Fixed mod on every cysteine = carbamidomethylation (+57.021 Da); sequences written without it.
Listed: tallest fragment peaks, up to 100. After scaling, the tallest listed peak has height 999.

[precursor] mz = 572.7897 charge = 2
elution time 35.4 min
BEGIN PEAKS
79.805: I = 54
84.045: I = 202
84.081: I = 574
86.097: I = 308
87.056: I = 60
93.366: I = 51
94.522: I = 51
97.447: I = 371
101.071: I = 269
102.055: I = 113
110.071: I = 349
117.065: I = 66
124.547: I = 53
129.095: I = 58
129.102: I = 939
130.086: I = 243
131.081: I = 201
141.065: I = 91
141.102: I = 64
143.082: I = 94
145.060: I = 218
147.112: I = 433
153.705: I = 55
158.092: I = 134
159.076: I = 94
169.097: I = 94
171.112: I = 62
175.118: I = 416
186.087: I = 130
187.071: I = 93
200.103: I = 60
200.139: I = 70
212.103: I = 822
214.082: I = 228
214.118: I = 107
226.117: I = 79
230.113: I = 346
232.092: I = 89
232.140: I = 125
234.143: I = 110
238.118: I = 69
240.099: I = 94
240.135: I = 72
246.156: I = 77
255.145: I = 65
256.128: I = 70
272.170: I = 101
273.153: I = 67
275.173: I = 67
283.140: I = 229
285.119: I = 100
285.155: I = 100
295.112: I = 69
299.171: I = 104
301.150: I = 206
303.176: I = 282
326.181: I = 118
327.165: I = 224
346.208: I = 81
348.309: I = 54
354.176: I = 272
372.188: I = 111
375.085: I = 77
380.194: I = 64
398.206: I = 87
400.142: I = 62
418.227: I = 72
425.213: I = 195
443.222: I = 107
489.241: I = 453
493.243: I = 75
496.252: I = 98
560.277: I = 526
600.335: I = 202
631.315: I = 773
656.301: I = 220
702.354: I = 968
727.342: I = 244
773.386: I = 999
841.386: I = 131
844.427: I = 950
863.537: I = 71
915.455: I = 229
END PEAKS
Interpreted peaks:
y1 175.118
y2 246.156
y3 303.176
y5 489.241
y6 560.277
y7 631.315
y8 702.354
y9 773.386
y10 844.427
y11 915.455
b2 159.076
b3 230.113
b4 301.150
b5 372.188
b6 443.222
y1-NH3 158.092
b2-H2O 141.065
b3-H2O 212.103
b4-H2O 283.140
b5-H2O 354.176
b6-H2O 425.213
b7-H2O 496.252
a2 131.081
a4 273.153
int(AA) 143.082
int(GE) 187.071
int(AAG) 200.103
int(AAA) 214.118
int(AAAA) 285.155
imm. E-H2O 84.045
imm. E 102.055
Match: GTAAAAAAAGEGAR - confident, 99%
PTMs: none
Precursor error: +1.4 ppm
Backbone bonds with an ion: 11 of 13
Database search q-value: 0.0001
Source protein: Magnesium transporter NIPA1 (Nipa1, Q8BHK1)
Location: 2-15
Taxon: Mus musculus
Precursor neutral mass: 1143.565 Da
Stretches of unproven order: G1-T2, G10-E11

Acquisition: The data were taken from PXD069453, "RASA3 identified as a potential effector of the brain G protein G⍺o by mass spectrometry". The sample analysed here came from Mus musculus. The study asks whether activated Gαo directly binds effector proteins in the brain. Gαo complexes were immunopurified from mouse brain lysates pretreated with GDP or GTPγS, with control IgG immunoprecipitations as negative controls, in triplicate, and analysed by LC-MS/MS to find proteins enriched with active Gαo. Conditions of this sample: material: whole brain lysate immunoprecipitate; treatment: anti-Gαo IP, GTPγS; dose: 100 µM nucleotide; extract: gel plug in-gel tryptic digest. The peptides come from proteins digested with trypsin. Note that the data were acquired on Q Exactive Plus with HCD fragmentation.